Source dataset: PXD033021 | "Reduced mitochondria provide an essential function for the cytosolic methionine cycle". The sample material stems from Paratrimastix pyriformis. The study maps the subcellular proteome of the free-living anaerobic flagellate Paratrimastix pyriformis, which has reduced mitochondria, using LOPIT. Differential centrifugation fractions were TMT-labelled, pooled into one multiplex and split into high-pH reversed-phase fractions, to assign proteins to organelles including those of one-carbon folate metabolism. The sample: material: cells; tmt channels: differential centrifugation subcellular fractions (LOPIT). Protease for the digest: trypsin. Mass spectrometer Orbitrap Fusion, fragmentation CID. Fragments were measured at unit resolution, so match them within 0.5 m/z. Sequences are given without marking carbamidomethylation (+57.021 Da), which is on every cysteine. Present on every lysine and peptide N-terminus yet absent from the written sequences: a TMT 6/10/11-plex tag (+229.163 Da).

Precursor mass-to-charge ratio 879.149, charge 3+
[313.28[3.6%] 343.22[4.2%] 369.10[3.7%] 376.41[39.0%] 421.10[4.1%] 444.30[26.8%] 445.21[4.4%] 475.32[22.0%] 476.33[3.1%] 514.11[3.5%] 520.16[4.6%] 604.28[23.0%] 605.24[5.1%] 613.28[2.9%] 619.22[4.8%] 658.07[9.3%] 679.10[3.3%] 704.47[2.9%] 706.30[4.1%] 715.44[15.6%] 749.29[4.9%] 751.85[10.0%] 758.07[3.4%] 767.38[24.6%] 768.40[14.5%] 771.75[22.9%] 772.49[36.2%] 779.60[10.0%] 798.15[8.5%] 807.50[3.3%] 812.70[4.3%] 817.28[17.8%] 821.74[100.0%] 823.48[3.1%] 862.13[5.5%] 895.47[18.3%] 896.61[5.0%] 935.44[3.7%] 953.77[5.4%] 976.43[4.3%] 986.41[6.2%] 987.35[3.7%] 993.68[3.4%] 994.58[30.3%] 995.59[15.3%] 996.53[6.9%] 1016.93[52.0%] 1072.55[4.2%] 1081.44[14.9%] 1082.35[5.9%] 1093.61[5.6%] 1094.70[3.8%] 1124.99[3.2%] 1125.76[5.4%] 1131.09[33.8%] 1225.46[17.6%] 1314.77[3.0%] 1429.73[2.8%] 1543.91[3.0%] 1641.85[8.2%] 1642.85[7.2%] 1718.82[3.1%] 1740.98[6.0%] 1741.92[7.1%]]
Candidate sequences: {"ITPPIEM[Oxidation]TDADLVVQYEVK": 0.99}
Monoisotopic mass: 2634.4232 Da
Bonds covered: 11 of 18
Source protein: Calnexin (PAPYR_413, A0ABQ8UVM9)
Location: 524-542
Taxon: Paratrimastix pyriformis
Measured neutral mass: 2634.425 Da
Labelled peaks:
| m/z | ion |
|---|---|
| 376.41 | y1 |
| 475.32 | y2 |
| 604.28 | y3 |
| 767.38 | y4 |
| 895.47 | y5 |
| 994.58 | y6 |
| 1093.61 | y7 |
| 343.22 | b1 |
| 444.30 | b2 |
| 1314.77 | b10 |
| 658.07 | b10(2+) |
| 1429.73 | b11 |
| 715.44 | b11(2+) |
| 771.75 | b12(2+) |
| 1641.85 | b13 |
| 821.74 | b13(2+) |
| 1740.98 | b14 |
| 1016.93 | b16(2+) |
| 1081.44 | b17(2+) |
| 613.28 | b9-H2O(2+) |
| 706.30 | b11-H2O(2+) |
| 862.13 | b14-H2O(2+) |
| 445.21 | b2 iso1 |
| 476.33 | y2 iso1 |
| 605.24 | y3 iso1 |
| 768.40 | y4 iso1 |
| 896.61 | y5 iso1 |
| 995.59 | y6 iso1 |
| 1094.70 | y7 iso1 |
| 1642.85 | b13 iso1 |
| 1741.92 | b14 iso1 |